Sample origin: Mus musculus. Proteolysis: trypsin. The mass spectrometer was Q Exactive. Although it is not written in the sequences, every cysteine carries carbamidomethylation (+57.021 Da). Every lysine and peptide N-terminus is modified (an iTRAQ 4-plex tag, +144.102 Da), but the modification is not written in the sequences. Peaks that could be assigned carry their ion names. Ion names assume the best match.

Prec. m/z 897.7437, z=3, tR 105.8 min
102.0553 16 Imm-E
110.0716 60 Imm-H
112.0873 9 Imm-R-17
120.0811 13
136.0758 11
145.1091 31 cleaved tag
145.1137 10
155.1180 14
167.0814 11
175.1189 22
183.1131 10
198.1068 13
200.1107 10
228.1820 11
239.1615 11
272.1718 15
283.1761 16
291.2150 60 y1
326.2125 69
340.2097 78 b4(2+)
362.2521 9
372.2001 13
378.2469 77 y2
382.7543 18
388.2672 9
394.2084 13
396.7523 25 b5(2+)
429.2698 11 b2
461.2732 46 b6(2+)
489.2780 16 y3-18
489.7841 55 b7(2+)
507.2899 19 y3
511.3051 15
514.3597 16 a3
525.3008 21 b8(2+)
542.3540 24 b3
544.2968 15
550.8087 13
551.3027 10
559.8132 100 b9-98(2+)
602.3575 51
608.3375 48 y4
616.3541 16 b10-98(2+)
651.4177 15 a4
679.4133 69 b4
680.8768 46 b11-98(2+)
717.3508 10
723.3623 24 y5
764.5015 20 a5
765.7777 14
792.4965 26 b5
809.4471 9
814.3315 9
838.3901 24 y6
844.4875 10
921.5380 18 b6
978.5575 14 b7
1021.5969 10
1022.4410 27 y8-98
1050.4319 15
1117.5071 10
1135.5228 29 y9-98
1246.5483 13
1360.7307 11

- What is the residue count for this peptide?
  20 amino acid residues.

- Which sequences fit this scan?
  1. RQLHIEGAS(ph)LELS(ph)DDDTESK	confident

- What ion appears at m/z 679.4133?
  The peak at m/z 679.4133 is assigned to b4, which represents the first 4 residues (RQLH), charge 1+.

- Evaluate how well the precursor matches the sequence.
  The m/z calculates to 897.7433, so the error is +0.4 ppm.

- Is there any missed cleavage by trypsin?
  Yes; the enzyme missed 1, after R1.

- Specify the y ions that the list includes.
  y1, y2, y3, y4, y5 and y6.